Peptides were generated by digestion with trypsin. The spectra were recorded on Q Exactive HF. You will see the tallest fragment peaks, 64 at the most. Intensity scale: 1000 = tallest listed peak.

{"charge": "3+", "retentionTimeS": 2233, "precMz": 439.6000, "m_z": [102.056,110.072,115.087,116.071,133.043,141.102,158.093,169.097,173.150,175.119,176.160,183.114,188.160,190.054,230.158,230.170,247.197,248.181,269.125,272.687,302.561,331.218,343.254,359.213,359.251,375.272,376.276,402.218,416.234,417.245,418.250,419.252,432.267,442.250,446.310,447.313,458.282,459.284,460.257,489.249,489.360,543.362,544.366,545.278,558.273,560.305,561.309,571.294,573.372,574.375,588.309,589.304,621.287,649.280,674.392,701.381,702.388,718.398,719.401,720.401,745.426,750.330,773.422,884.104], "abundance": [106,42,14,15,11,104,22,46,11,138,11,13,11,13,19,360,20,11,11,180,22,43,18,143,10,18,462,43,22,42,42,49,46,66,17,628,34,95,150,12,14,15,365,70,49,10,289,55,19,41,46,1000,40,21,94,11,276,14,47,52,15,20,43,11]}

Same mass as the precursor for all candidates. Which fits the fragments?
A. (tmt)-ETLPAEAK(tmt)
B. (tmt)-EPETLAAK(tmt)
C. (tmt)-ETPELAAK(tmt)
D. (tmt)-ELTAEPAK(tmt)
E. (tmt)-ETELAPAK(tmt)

E ((tmt)-ETELAPAK(tmt)).

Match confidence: 99%
Marked peaks:
- 102.056: E immonium
- 141.102: internal-AP-CO
- 169.097: internal-AP
- 230.170: whole tag
- 272.687: y3 2+
- 331.218: a1
- 359.213: b1
- 359.251: y1-NH3
- 376.276: y1
- 432.267: a2
- 442.250: b2-H2O
- 447.313: y2
- 460.257: b2
- 544.366: y3
- 561.309: a3
- 571.294: b3-H2O
- 589.304: b3
- 674.392: a4
- 702.388: b4
- 745.426: a5
- 773.422: b5